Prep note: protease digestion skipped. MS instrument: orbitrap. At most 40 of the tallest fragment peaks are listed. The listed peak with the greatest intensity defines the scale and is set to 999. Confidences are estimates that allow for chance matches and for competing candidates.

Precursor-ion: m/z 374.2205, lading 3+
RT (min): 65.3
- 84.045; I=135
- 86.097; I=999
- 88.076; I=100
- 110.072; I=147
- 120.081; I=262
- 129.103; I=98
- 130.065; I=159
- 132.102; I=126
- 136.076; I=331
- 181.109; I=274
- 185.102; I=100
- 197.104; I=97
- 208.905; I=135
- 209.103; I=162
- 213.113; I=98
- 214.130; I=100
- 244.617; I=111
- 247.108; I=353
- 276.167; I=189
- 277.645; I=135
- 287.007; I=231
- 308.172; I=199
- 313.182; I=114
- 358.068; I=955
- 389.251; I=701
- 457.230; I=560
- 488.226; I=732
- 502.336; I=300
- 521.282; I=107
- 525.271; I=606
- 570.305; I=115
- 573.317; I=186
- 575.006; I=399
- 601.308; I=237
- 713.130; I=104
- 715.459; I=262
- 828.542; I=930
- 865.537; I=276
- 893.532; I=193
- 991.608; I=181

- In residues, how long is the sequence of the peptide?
  A total of 9 residues.

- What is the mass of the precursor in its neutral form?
  By the relation M = (m/z − 1.00728) × 3, M is 1119.640 Da.

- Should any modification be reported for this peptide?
  No, there is none to report.

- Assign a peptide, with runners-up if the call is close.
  {"EYGRILTRL": 0.99}

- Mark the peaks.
  84.045 [immonium E-H2O], 86.097 [immonium L/I], 132.102 [y1], 136.076 [immonium Y], 214.130 [int. GR], 244.617 [b4-H2O²⁺], 389.251 [y3], 488.226 [b4-H2O], 502.336 [y4], 601.308 [b5-H2O], 828.542 [y7], 991.608 [y8]